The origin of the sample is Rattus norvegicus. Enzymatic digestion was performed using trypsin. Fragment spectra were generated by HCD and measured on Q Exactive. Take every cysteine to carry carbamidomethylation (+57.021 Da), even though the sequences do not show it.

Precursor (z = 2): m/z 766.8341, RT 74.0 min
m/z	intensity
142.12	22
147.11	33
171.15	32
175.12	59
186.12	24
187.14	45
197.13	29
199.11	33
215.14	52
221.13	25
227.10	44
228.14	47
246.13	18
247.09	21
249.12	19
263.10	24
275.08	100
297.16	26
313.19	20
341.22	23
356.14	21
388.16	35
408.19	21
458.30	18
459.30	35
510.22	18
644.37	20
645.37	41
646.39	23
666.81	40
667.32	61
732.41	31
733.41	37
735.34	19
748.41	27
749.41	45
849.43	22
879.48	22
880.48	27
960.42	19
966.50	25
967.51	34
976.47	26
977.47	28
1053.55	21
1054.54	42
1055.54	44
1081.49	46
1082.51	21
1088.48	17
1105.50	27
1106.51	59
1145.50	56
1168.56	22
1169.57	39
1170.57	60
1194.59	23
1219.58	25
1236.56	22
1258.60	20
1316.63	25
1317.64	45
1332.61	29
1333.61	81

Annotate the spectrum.
y1 147.11, a2 247.09, b2 275.08, b3 388.16, y4 510.22, y8 960.42, y9 1088.48, y10 1145.50

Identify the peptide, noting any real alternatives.
NCIGQTFAMSEM[Oxidation]K [0.95]